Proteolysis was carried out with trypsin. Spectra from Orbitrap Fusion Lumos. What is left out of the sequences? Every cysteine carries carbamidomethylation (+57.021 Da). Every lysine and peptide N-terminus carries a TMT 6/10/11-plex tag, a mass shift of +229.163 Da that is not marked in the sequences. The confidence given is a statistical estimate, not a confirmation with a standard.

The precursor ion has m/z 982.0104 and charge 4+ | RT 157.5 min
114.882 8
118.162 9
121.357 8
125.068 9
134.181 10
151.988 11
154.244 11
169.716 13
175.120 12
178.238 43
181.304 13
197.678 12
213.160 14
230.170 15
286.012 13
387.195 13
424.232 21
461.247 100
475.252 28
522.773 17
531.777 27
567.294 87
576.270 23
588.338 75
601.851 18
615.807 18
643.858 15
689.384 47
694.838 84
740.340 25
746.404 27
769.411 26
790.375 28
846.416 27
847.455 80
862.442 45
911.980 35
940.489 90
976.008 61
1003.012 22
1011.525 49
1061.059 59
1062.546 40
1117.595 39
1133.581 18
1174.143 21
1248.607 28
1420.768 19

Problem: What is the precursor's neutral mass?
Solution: That works out to 3924.012 Da: (m/z − 1.00728) × 4.

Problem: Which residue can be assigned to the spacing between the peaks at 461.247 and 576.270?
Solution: The gap equals 115.023 and corresponds to asparagine (N) with deamidation, which has a residue mass of 115.027.

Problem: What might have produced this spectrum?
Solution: NMITGTSQADCAVLIVAAGVGEFEAGISKN[+0.9840]GQTR, near certain

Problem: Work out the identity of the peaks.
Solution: 175.12 = y1 | 213.16 = VL internal | 230.17 = cleaved tag | 387.20 = y3-NH3 | 461.25 = y4 | 475.25 = b2 | 576.27 = y5 | 588.34 = b3 | 689.38 = b4 | 746.40 = b5 | 769.41 = y12++ | 847.46 = b6 | 862.44 = y14++ | 911.98 = y15++ | 940.49 = y16++ | 976.01 = y17++ | 1003.01 = y18-NH3++ | 1011.53 = y18++ | 1061.06 = y19++ | 1062.55 = b8 | 1117.60 = y20++ | 1133.58 = b9 | 1174.14 = y21++ | 1248.61 = b10

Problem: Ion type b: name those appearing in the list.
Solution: b2, b3, b4, b5, b6, b8, b9 and b10.

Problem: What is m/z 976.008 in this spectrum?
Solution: You are looking at y17++ at m/z 976.008, which corresponds to the last 17 residues (AGVGEFEAGISKNGQTR), charge 2+.